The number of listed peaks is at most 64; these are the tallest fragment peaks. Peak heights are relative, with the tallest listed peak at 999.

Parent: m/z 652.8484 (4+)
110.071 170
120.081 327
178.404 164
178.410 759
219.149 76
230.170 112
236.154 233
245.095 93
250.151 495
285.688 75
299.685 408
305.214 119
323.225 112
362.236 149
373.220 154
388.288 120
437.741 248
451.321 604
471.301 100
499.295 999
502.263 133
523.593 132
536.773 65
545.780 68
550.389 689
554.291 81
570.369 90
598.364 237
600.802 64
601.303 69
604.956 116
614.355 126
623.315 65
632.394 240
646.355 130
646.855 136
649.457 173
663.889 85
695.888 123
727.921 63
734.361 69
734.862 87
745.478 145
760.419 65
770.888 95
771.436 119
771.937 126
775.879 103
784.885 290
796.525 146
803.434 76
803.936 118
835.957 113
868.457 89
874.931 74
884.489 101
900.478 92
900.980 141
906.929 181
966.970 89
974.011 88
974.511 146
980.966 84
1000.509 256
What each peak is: nothing assigned
Peptide: no reliable match
Precursor neutral mass: 2607.364 Da

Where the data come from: The sample analysed here came from Homo sapiens. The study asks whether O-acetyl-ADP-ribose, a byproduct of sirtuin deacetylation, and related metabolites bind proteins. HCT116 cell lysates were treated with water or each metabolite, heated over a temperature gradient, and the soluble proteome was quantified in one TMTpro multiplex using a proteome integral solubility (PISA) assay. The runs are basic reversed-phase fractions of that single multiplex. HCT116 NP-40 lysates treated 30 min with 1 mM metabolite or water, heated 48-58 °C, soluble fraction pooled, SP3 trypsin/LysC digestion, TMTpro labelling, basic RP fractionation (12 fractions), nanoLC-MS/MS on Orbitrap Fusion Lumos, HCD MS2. Sample details: strain: HCT116; material: cell lysate; extract: soluble fraction after 48-58 °C heat gradient; multiplexed treatments: water control, O-acetyl-ADP-ribose, ADP-ribose, nicotinamide, NAD, AMP (1 mM each). Proteins were digested with trypsin. Note that the data were acquired on Orbitrap Fusion Lumos with HCD fragmentation.